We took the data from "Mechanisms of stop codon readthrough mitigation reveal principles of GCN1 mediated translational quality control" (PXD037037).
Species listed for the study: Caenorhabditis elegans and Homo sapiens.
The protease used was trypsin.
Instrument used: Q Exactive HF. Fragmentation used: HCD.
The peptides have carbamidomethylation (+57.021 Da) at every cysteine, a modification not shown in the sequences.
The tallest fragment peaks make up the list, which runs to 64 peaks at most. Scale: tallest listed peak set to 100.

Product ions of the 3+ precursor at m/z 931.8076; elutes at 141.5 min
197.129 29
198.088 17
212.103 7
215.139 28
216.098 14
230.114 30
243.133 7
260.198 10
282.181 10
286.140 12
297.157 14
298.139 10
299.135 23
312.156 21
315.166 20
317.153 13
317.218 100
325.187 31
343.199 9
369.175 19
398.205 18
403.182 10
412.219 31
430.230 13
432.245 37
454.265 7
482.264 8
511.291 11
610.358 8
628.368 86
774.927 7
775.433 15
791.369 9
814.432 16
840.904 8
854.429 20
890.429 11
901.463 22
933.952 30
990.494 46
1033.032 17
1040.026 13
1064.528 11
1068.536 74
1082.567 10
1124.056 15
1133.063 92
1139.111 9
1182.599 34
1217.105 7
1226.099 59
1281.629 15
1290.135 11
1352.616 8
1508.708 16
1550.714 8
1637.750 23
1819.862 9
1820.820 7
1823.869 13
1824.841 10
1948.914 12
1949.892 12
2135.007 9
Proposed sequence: unidentified
Observed mass: 2792.401 Da